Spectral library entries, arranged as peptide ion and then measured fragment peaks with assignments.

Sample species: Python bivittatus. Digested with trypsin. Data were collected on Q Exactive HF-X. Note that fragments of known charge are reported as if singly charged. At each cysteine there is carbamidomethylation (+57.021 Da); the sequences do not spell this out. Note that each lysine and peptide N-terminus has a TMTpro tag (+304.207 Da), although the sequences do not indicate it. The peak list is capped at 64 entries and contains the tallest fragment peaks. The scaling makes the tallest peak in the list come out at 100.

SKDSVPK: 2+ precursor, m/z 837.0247
[230.17, 7.6] [232.18, 1.2] [233.18, 2.5] [305.21, 3.5] [tag ion] [388.29, 1.7] [392.25, 2.0] [b1] [451.32, 1.9] [y1] [548.37, 33.1] [y2] [647.44, 1.7] [y3] [734.47, 6.0] [y4]
[784.46, 1.1] [824.55, 2.1] [b2] [849.50, 1.6] [y5] [939.58, 13.5] [b3] [942.56, 1.0] [964.54, 1.2] [965.54, 3.0] [968.55, 1.2] [969.55, 1.7] [970.56, 4.3]
[1008.60, 1.5] [b4-H2O] [1026.61, 9.2] [b4] [1097.68, 9.6] [a5] [1107.67, 3.2] [b5-H2O] [1125.68, 23.4] [b5] [1281.80, 1.5] [y6] [1287.76, 1.7] [1368.83, 3.4] [1440.87, 1.6] [1443.88, 4.1]
[1494.89, 1.4] [1499.90, 5.2] [1511.90, 20.0] [1516.92, 46.3] [1544.92, 1.5] [1655.03, 3.1] [1673.04, 100.0] [precursor]
Certainty: secure

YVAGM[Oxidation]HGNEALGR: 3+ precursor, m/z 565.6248
[110.07, 68.6] [H immonium] [139.09, 8.4] [158.09, 6.3] [y1-NH3] [159.09, 6.3] [175.12, 20.6] [y1] [207.08, 6.9] [230.17, 29.8] [232.18, 7.5] [233.18, 12.0] [235.07, 37.6]
[276.22, 7.6] [305.21, 25.8] [tag ion] [306.11, 26.2] [323.23, 54.6] [388.29, 13.3] [416.26, 10.8] [y4] [419.30, 5.5] [420.24, 9.8] [451.32, 39.9] [468.28, 20.6] [b1]
[473.77, 6.0] [534.79, 19.3] [538.35, 35.0] [588.38, 8.0] [633.35, 5.6] [638.38, 5.8] [b3] [639.40, 46.1] [639.89, 12.3] [660.35, 8.3] [695.40, 47.3] [b4]
[716.37, 24.5] [y7] [717.37, 39.7] [736.87, 8.1] [778.44, 6.8] [b5-CH4SO] [779.44, 13.0] [825.48, 6.9] [826.48, 19.3] [853.43, 29.0] [y8] [971.53, 10.2] [974.56, 6.2]
[975.56, 10.1] [976.56, 23.0] [976.66, 34.1] [993.49, 5.5] [y10-CH4SO] [1065.53, 14.1] [1081.61, 10.0] [1131.78, 47.4] [1164.60, 6.2] [1214.64, 9.6] [1375.73, 18.9]
[1375.78, 14.0] [1377.72, 9.7] [1383.75, 13.9] [1385.76, 11.3] [1387.77, 10.1] [1388.76, 10.7] [1471.84, 10.0] [1476.86, 7.1] [1523.86, 6.0] [1536.87, 60.2]
[1540.88, 100.0] [1632.87, 34.3] [1632.97, 11.7] [1698.00, 57.9]
Certainty: secure

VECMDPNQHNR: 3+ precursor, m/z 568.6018
[110.07, 25.7] [H immonium] [112.09, 4.7] [R-NH3 immonium] [116.02, 5.6] [136.08, 5.9] [158.09, 6.9] [y1-NH3] [175.12, 18.2] [y1] [186.09, 4.4] [209.53, 5.9] [209.54, 4.9] [212.10, 8.5] [PN internal]
[229.13, 3.0] [230.17, 10.5] [233.18, 3.8] [247.07, 3.2] [MD internal] [248.19, 2.7] [267.17, 5.6] [272.14, 6.0] [y2-NH3] [289.16, 11.4] [y2] [299.17, 2.7] [305.21, 10.4] [tag ion]
[317.64, 3.7] [323.22, 14.2] [334.66, 4.8] [y5(2+)] [340.16, 4.5] [PNQ internal] [362.24, 3.2] [374.68, 9.1] [y6-NH3(2+)] [376.29, 7.7] [a1] [388.29, 3.8] [404.28, 30.8] [b1] [407.11, 3.4] [CMD internal]
[409.19, 4.3] [y3-NH3] [426.22, 13.0] [y3] [442.27, 3.9] [451.32, 10.0] [489.24, 4.5] [505.33, 4.2] [a2] [533.33, 41.5] [b2] [537.25, 5.9] [y4-NH3] [550.35, 5.5] [554.28, 15.2] [y4]
[591.26, 3.0] [PNQHN internal] [602.35, 9.2] [629.37, 6.8] [634.27, 2.9] [651.30, 7.6] [y5-NH3] [665.36, 7.5] [a3] [668.32, 21.0] [y5] [679.29, 9.4] [693.36, 36.5] [b3] [748.35, 12.3] [y6-NH3]
[765.37, 100.0] [y6] [766.43, 3.3] [767.43, 3.6] [837.47, 2.8] [838.47, 4.3] [880.40, 7.3] [y7] [939.42, 29.5] [b5] [1071.58, 5.9] [1215.69, 4.2] [1383.65, 3.9]
[1393.69, 2.9] [1542.78, 10.3] [1547.80, 21.2] [1703.92, 18.2]
Certainty: secure

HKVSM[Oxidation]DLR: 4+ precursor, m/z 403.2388
[110.07, 37.5] [H immonium] [112.09, 2.0] [R-NH3 immonium] [115.09, 1.5] [116.07, 2.5] [136.08, 2.1] [152.95, 1.2] [156.11, 3.4] [158.09, 5.9] [y1-NH3] [170.96, 2.5] [171.08, 2.7]
[171.14, 1.7] [175.09, 1.4] [175.12, 18.9] [y1] [179.17, 1.7] [194.65, 5.1] [195.09, 1.2] [198.64, 1.3] [199.65, 1.8] [201.12, 2.4] [207.14, 2.3]
[207.64, 100.0] [210.01, 5.7] [221.64, 51.7] [b1(2+)] [229.13, 6.8] [230.17, 2.0] [230.96, 4.9] [233.18, 1.6] [246.93, 1.4] [264.94, 9.0] [271.18, 6.5] [y2-NH3]
[286.10, 3.2] [287.15, 1.3] [288.20, 76.9] [y2] [304.21, 1.5] [304.23, 1.4] [305.21, 73.8] [tag ion] [323.23, 2.0] [324.95, 11.9] [345.23, 1.2] [350.10, 1.3] [SM[Oxidation]D internal]
[388.29, 49.5] [405.31, 3.5] [414.28, 9.5] [a1] [442.27, 21.9] [b1] [451.32, 4.0] [459.30, 9.4] [460.25, 1.9] [486.27, 5.3] [y4-CH4SO] [550.27, 1.3] [y4] [555.29, 3.9]
[573.30, 33.6] [y5-CH4SO] [637.30, 7.3] [y5] [672.37, 11.4] [y6-CH4SO] [713.44, 2.0] [714.44, 2.2] [718.46, 1.8] [736.37, 2.9] [y6] [817.47, 1.9] [846.58, 26.1] [a2] [874.58, 31.5] [b2]
[945.65, 4.4] [a3] [947.55, 1.6] [1042.66, 3.0] [b4-H2O] [1104.67, 4.2] [y7-CH4SO]
Certainty: secure

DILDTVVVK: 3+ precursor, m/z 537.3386
[110.07, 2.0] [120.08, 1.9] [136.08, 1.3] [153.07, 1.2] [171.08, 3.0] [171.15, 15.7] [VV-CO internal] [173.13, 4.2] [TV-CO internal] [187.96, 3.4] [189.09, 2.5] [DT-CO internal] [189.96, 3.1]
[199.07, 14.5] [DT-H2O internal] [199.14, 4.0] [VV internal] [201.12, 1.7] [TV internal] [217.08, 1.9] [DT internal] [229.12, 3.8] [LD internal] [230.17, 8.1] [233.18, 3.5] [270.15, 1.3] [272.21, 4.1] [275.70, 1.4] [y2(2+)]
[283.94, 1.4] [298.14, 1.4] [305.21, 6.4] [tag ion] [312.16, 3.7] [341.27, 3.2] [383.94, 7.8] [388.29, 3.0] [417.75, 1.3] [420.24, 24.4] [b1] [422.74, 5.5]
[446.90, 2.8] [451.32, 100.0] [y1] [456.92, 3.5] [458.28, 2.9] [458.78, 6.6] [460.03, 1.4] [472.27, 1.7] [472.77, 2.9] [505.33, 4.7] [a2] [520.03, 1.1]
[533.33, 64.5] [b2] [550.39, 93.3] [y2] [645.47, 1.2] [646.41, 52.1] [b3] [649.46, 50.7] [y3] [663.44, 1.8] [749.53, 1.3] [761.44, 74.6] [b4] [816.48, 3.1] [818.45, 8.3]
[834.49, 1.4] [a5] [835.49, 1.7] [844.47, 30.6] [b5-H2O] [845.48, 44.1] [862.48, 33.7] [b5] [916.55, 1.2] [918.53, 1.6] [933.56, 1.9] [a6] [934.56, 1.9] [a6 13C] [943.54, 5.4] [b6-H2O]
[944.54, 6.7] [961.55, 4.6] [b6] [962.56, 10.9] [1060.62, 2.4] [b7]
Certainty: secure